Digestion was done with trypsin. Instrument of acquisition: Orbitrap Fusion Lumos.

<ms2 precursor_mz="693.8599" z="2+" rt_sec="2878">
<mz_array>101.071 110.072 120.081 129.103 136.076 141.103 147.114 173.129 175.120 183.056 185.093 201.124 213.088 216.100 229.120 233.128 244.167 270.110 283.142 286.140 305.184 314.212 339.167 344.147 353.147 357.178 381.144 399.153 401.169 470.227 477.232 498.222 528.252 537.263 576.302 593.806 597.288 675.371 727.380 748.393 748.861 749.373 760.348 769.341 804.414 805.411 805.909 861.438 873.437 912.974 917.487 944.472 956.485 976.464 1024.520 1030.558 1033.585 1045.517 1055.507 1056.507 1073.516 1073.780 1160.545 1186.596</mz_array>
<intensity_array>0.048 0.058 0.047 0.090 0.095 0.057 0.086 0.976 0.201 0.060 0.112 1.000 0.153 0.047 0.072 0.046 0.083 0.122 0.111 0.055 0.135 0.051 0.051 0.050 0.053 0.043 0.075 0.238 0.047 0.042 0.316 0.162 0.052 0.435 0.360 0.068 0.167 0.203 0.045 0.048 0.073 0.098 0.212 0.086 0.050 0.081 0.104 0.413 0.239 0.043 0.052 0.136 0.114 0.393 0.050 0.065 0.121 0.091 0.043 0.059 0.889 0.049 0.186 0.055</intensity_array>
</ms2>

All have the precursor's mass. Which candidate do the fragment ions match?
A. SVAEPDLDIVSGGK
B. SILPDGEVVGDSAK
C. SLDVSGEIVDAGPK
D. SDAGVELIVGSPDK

SILPDGEVVGDSAK (B).

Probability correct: 0.99
Ion assignments: b2 at 201.124, a2 at 173.129, y11 at 1073.516, y11^2 at 537.263, y9 at 861.438, y10 at 976.464, y6 at 576.302, y5 at 477.232, internal PDGE at 399.153, y7 at 675.371, internal PDGEVV at 597.288, internal PDGEV at 498.222, internal PD at 213.088, y3 at 305.184, internal PDG at 270.110, internal PD-CO at 185.093, y1-H2O at 129.103, y1 at 147.114, internal EV at 229.120, y12^2 at 593.806, internal GEV at 286.140, y12 at 1186.596, y11-H2O^2 at 528.252, b3 at 314.212, y8 at 804.414, internal DGEV at 401.169, y11-H2O at 1055.507